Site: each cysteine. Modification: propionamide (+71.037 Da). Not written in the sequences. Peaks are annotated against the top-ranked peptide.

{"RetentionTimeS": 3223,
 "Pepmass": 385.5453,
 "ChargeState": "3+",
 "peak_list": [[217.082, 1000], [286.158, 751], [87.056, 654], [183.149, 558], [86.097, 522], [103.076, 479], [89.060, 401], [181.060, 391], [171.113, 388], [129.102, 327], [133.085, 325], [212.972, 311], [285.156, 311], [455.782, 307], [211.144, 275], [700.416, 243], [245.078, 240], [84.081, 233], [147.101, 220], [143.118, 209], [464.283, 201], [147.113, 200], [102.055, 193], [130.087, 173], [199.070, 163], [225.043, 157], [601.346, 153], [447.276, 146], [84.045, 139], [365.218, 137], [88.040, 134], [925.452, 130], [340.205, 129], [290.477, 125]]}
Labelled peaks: {"84.045": "E-H2O immonium", "84.081": "K-NH3 immonium", "86.097": "L/I immonium", "88.040": "a1+", "102.055": "E immonium", "129.102": "y1-H2O+", "130.087": "y1-NH3+", "147.113": "y1+", "217.082": "a2+", "245.078": "b2+", "365.218": "y3+", "455.782": "y8++", "464.283": "y4+", "601.346": "y5+", "700.416": "y6+"}
Best candidate: DEPLVHVFAK (prob. 99%)
Elemental formula: C54H83N13O15
Theoretical neutral mass: 1153.6132 Da
Cleavages seen: 6 of 9
Species: Bos taurus
Measured neutral mass: 1153.614 Da

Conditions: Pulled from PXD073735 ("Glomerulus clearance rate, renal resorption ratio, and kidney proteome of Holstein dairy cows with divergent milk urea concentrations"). This sample is of Bos taurus origin. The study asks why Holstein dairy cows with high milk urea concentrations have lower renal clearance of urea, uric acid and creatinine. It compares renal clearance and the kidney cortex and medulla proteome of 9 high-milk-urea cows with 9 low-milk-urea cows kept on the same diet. Conditions of this sample: strain: German Holstein; material: kidney cortex and medulla; medium: total mixed ration, 15% crude protein. For digestion, trypsin was used. Data acquired on Q Exactive HF.